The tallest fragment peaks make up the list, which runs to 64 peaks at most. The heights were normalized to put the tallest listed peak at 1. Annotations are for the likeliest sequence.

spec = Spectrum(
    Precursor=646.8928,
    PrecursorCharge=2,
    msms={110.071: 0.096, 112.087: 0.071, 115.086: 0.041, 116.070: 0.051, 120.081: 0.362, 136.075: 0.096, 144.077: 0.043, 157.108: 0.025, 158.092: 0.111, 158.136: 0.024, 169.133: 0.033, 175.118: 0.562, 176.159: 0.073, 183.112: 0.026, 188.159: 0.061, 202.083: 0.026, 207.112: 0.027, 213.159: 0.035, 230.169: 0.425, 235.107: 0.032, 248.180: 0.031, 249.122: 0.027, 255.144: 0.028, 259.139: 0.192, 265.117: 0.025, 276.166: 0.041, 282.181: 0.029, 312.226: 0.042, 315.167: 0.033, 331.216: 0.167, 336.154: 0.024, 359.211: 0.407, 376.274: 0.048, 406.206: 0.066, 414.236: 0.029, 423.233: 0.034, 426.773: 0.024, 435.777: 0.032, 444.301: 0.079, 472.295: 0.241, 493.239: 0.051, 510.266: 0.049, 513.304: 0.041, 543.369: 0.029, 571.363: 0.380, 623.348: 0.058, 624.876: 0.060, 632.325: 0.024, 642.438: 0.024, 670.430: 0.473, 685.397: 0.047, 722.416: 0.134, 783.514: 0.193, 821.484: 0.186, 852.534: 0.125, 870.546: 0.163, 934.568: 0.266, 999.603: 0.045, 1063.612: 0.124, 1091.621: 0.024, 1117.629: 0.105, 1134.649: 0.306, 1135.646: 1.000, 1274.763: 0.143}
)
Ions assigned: 175.118 -> y1 | 276.166 -> y2 | 423.233 -> y3 | 510.266 -> y4 | 623.348 -> y5 | 722.416 -> y6 | 821.484 -> y7 | 934.568 -> y8 | 359.211 -> b1 | 472.295 -> b2 | 571.363 -> b3 | 670.430 -> b4 | 783.514 -> b5 | 870.546 -> b6 | 157.108 -> y1-18 | 158.092 -> y1-17 | 259.139 -> y2-17 | 406.206 -> y3-17 | 493.239 -> y4-17 | 852.534 -> b6-18 | 999.603 -> b7-18 | 331.216 -> a1 | 444.301 -> a2 | 543.369 -> a3 | 642.438 -> a4 | 207.112 -> SF-28 internal | 213.159 -> IV internal | 235.107 -> SF internal | 249.122 -> FT internal | 312.226 -> IVV internal | 336.154 -> SFT internal | 112.087 -> imm(R-17) | 120.081 -> imm(F) | 230.169 -> whole tag
Peptide: [TMT6plex]-EIVVISFTR
Reliability: very strong, 99%
Chemical formula: C57[13C]4H102N13[15N]O16; Bonds covered: 8 of 8; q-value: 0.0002; Precursor neutral mass: 1291.771 Da; Residues whose order the peaks leave open: none

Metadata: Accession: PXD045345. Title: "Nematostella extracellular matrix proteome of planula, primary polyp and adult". This sample is of Nematostella vectensis origin. Conditions of this sample: material: decellularized mesoglea (extracellular matrix). Protein cleavage by trypsin. Mass spectrometer used: Q Exactive.